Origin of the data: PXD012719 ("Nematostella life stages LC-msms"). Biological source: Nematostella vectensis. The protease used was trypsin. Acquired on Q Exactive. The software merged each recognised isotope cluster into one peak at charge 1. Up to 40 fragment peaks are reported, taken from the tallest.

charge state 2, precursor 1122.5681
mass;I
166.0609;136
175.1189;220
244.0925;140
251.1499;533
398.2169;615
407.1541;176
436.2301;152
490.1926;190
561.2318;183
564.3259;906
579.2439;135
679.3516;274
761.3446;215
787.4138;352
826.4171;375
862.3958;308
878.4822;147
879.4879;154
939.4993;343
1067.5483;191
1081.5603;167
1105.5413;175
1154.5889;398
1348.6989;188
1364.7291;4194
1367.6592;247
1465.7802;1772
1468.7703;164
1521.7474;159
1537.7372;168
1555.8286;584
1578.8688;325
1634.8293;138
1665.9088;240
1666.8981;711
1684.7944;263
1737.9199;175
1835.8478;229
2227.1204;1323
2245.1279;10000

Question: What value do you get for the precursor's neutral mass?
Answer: Evaluating 2 × (m/z − 1.00728) gives 2243.122 Da.

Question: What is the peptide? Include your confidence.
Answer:
  YGGETASLTPLSQLFDKFNR: 99%

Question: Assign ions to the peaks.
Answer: y1 175.1189 | internal GGE 244.0925 | b4 407.1541 | y3 436.2301 | b5-H2O 490.1926 | b6-H2O 561.2318 | y4 564.3259 | b6 579.2439 | y5 679.3516 | b8-H2O 761.3446 | y6 826.4171 | b9-H2O 862.3958 | y7 939.4993 | y8 1067.5483 | y9 1154.5889 | y11 1364.7291 | y12 1465.7802 | y13 1578.8688 | y14 1665.9088

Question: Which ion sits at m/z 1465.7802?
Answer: The peak at m/z 1465.7802 comes from y12, that is, the last 12 residues (TPLSQLFDKFNR), charge 1+.

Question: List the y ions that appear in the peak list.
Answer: y1, y3, y4, y5, y6, y7, y8, y9, y11, y12, y13 and y14.